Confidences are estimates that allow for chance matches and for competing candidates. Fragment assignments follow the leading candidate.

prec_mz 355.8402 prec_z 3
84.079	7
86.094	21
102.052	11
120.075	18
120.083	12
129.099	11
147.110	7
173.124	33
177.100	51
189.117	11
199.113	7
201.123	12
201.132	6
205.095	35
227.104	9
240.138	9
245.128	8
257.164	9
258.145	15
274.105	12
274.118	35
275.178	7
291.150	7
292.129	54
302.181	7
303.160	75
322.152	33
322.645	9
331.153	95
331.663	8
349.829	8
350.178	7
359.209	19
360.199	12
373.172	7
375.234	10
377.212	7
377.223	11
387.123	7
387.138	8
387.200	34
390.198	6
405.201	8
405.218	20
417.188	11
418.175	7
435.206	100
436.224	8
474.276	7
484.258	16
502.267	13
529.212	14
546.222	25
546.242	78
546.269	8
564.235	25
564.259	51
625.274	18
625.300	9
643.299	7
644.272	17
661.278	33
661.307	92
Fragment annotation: 435.206 is y3 +C[Carbamidomethyl]QK, 564.235 is y4 +E, 661.307 is y5 +P, 331.153 is y5++, 205.095 is b2 +GF, 292.129 is b3 +S, 405.218 is b4 +I, 502.267 is b5 +P, 257.164 is y2-H2O, 258.145 is y2-NH3, 418.175 is y3-NH3, 546.242 is y4-H2O, 643.299 is y5-H2O, 644.272 is y5-NH3, 322.152 is y5-H2O++, 322.645 is y5-NH3++, 274.118 is b3-H2O, 387.200 is b4-H2O, 484.258 is b5-H2O, 177.100 is a2, 474.276 is a5, 349.829 is p-H2O+++, 201.123 is int(SI), 227.104 is int(PE), 387.138 is int(PEC[Carbamidomethyl]), 86.094 is immonium L/I, 120.083 is immonium F
Putative IDs: {"GFSIPEC[Carbamidomethyl]QK": 0.99}
Formula: C46H72N12O15S; Explained intensity: 62%; From protein: Citrate synthase, mitochondrial (CS, O75390); Position in protein: 95-103; Taxon: Homo sapiens; Order taken from the database: G1-F2, C7-K9

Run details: The specimen is from Homo sapiens. The protease used was trypsin. For these measurements the instrument was TripleTOF 5600.